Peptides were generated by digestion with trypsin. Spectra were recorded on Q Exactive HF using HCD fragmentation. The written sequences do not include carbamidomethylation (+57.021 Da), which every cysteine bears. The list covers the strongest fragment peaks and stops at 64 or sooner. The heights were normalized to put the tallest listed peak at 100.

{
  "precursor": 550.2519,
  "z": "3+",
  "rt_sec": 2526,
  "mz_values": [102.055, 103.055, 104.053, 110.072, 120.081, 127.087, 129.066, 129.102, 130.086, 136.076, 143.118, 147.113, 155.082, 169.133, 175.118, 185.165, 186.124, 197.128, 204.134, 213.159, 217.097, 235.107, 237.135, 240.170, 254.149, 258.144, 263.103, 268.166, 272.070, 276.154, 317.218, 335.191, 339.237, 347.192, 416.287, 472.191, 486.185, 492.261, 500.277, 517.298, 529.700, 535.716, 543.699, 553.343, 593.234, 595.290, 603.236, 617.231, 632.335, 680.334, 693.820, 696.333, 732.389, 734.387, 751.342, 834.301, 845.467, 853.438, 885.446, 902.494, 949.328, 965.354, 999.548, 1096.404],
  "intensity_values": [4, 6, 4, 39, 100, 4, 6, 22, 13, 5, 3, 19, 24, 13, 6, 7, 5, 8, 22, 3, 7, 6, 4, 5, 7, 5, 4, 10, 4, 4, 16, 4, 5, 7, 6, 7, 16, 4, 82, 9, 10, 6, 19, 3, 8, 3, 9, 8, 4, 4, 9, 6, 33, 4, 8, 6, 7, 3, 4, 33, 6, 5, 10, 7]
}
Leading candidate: FDCRPCEMHVIGK
Est. probability: 0.99
Lower-ranked matches: none
Formula: C69H109N21O20S3
Precursor error: +1.1 ppm
Intensity explained: 41%
Bond coverage: 8 of 12
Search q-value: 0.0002
Residues whose order the peaks leave open: C3-E7
Ions assigned:
imm. E: 102.06
imm. M: 104.05
imm. H: 110.07
imm. F: 120.08
y1-H2O: 129.10
y1-NH3: 130.09
y1: 147.11
y2-H2O: 186.12
y2: 204.13
a2: 235.11
b2: 263.10
y3: 317.22
y4: 416.29
y5: 553.34
b9 2+: 617.23
y11 2+: 693.82
y12 2+: 751.34
b7: 965.35
b8: 1096.40